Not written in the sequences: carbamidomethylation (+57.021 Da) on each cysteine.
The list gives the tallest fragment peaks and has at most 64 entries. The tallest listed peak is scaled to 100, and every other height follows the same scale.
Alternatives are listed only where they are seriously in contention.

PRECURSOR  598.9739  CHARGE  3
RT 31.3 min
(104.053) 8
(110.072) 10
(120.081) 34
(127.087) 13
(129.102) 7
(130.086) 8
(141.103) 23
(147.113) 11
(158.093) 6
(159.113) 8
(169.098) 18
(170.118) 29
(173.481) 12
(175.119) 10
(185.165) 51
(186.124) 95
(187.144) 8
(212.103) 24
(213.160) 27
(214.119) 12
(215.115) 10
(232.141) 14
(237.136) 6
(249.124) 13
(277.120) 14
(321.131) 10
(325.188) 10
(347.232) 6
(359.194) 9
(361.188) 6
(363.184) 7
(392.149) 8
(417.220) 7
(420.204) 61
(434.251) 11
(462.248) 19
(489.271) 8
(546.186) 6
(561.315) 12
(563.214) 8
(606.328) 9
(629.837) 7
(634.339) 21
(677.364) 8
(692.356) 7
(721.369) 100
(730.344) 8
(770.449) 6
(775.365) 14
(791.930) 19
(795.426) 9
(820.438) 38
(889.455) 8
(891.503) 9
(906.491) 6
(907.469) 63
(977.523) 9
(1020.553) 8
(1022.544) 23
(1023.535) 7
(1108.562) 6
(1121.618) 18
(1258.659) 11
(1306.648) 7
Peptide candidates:
- IVFEDGNISVSK(hib)GMGR (fairly high)
Error: +0.9 ppm
Share of listed intensity explained: 51%
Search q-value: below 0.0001
Protein match: Dihydropyrimidinase-related protein 1 (Crmp1, P97427)
Residues: 452-467
Observed mass: 1793.900 Da
Peaks accounted for:
175.119 → y1
232.141 → y2
363.184 → y3
420.204 → y4
634.339 → y5
721.369 → y6
361.188 → y6++
820.438 → y7
907.469 → y8
1020.553 → y9
1306.648 → y12
213.160 → b2
489.271 → b4
775.365 → b7
158.093 → y1-NH3
215.115 → y2-NH3
889.455 → y8-H2O
185.165 → a2
249.124 → int FE-CO
277.120 → int FE
359.194 → int SK(hib)G
392.149 → int FED
104.053 → imm(M)
120.081 → imm(F)

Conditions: Species sampled: Mus musculus. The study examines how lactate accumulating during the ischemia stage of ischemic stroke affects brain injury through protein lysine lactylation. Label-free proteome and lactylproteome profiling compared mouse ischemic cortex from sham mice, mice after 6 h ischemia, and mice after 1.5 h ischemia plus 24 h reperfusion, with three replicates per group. The proteins had been digested by trypsin. How were the spectra acquired? On Q Exactive Plus, using HCD.